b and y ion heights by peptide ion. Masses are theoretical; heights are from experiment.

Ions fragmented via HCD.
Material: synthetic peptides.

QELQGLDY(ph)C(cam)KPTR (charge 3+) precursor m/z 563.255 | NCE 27
175.12 20 y1+
258.11 80 b2+
331.18 20 y5++
371.19 80 b3+
373.22 180 y3+
452.69 130 y6++
501.31 30 y4+
510.20 230 y7++
566.75 110 y8++
595.26 999 y9++
659.29 100 y10++
661.35 30 y5+
715.83 230 y11++
780.35 30 y12++
904.37 20 y6+
1019.40 40 y7+
1189.51 20 y9+

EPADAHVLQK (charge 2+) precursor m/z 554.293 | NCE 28
147.11 999 y1+
227.10 235 b2+
275.17 196 y2+
388.26 176 y3+
405.73 255 y7++
487.32 196 y4+
489.77 196 y9++
624.38 215 y5+
695.42 215 y6+
961.47 431 b9+

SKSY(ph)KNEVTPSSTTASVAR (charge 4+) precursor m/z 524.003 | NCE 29
175.12 90 y1+
216.13 90 b2+
216.63 30 y4++
246.16 200 y2+
252.15 20 y5++
345.22 240 y3+
432.26 999 y4+
459.19 40 b7++
503.29 789 y5+
559.25 260 b9++
604.34 400 y6+
651.29 170 b11++
674.29 40 b5+
694.81 110 b12++
705.39 40 y7+
1016.44 40 b8+
1117.49 110 b9+

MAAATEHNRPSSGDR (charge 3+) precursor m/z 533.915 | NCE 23
203.08 214 b2+
274.12 143 b3+
513.25 143 y9++
577.77 71 y10++
628.29 357 y11++
663.81 357 y12++
699.33 999 y13++
713.31 71 b14++
734.85 500 y14++

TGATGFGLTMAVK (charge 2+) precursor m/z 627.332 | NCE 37
147.11 230 y1+
159.08 999 b2+
230.11 470 b3+
246.18 160 y2+
317.22 190 y3+
331.16 80 b4+
388.18 50 b5+
433.74 20 y8++
448.26 250 y4+
549.31 270 y5+
662.39 90 y6+
719.41 529 y7+
866.48 250 y8+
923.50 430 y9+
1024.55 220 y10+
1095.59 30 y11+
1152.61 20 y12+